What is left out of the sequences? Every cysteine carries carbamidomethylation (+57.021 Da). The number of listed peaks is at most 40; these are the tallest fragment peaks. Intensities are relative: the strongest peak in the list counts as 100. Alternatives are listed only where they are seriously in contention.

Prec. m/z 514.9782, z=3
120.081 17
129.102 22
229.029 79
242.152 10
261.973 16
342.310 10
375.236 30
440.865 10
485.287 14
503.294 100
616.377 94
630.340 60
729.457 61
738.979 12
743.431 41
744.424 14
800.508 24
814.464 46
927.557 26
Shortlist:
1) KALTSEIALLQSRL [fairly high, 90%]
Elemental formula: C68H123N19O21 | Theoretical neutral mass: 1541.9141 Da | Error: -0.9 ppm | Cleavages seen: 6 of 13 | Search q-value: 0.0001 | From protein: Dolichyl-diphosphooligosaccharide--protein glycosyltransferase subunit 1 (RPN1, P04843) | Location: 524-537 | Precursor neutral mass: 1541.913 Da
Fragment annotation: 242.15 b5-18(2+) | 375.24 y3 | 485.29 y4-18 | 503.29 y4 | 616.38 y5 | 630.34 b6 | 729.46 y6 | 743.43 b7 | 800.51 y7 | 814.46 b8 | 927.56 b9

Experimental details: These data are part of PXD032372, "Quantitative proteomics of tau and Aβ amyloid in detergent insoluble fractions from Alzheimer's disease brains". Organism of origin: Homo sapiens. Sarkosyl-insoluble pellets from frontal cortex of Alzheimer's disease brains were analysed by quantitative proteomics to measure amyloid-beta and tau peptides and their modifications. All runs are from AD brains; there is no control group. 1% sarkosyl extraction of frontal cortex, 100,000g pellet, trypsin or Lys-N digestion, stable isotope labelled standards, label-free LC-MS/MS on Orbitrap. Sample conditions: material: frontal cortex; clinical group: Alzheimer's disease. Digestion of the proteins employed Lys-N. Fragmentation by HCD; spectra measured on Orbitrap Eclipse.